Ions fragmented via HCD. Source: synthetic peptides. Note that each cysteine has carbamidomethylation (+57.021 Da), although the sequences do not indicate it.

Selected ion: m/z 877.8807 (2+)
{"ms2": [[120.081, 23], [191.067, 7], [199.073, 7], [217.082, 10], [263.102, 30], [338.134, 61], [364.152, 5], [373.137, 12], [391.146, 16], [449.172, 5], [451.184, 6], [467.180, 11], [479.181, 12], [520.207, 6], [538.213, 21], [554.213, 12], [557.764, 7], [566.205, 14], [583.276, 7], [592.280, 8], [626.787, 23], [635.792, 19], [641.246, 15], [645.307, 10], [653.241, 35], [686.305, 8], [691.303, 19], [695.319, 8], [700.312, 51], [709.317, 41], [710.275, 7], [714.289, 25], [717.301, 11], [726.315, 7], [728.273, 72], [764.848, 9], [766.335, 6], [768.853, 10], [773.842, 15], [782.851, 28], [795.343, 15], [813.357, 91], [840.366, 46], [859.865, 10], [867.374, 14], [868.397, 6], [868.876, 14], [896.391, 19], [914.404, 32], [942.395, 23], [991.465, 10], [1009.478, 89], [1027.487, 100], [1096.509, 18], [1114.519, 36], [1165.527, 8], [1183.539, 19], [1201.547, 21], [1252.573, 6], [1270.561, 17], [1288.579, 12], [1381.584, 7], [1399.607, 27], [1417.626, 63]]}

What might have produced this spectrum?
ESSCHIVTISSSEFDG
Reliability: 0.99

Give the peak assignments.
| m/z | ion |
|---|---|
| 1027.487 | b9 |
| 813.357 | b7 |
| 1009.478 | b9-H2O |
| 728.273 | y7 |
| 1417.626 | b13 |
| 338.134 | y3 |
| 700.312 | b13-H2O++ |
| 840.366 | b15++ |
| 709.317 | b13++ |
| 1114.519 | b10 |
| 914.404 | b8 |
| 263.102 | int FD |
| 782.851 | b14++ |
| 1399.607 | b13-H2O |
| 714.289 | b6 |
| 120.081 | imm(F) |
| 942.395 | y9 |
| 1201.547 | b11 |
| 635.792 | b12-H2O++ |
| 896.391 | b8-H2O |
| 1183.539 | b11-H2O |
| 1096.509 | b10-H2O |
| 1270.561 | b12-H2O |
| 391.146 | int SSSE |
| 795.343 | b7-H2O |
| 773.842 | b14-H2O++ |
| 641.246 | y6 |
| 868.876 | p-H2O++ |
| 479.181 | int SEFD |
| 554.213 | y5 |
| 1288.579 | b12 |
| 467.180 | y4 |
| 217.082 | b2 |
| 592.280 | b11-H2O++ |
| 191.067 | y2 |
| 557.764 | b10++ |
| 199.073 | b2-H2O |
| 451.184 | int SSEF |
| 449.172 | y4-H2O |
| 364.152 | int SEF |

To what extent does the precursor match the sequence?
The calculated m/z equals 877.8805; accordingly, the error equals +0.2 ppm.

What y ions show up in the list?
y2, y3, y4, y5, y6, y7 and y9.

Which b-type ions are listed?
b2, b6, b7, b8, b9, b10, b11, b12, b13, b14 and b15.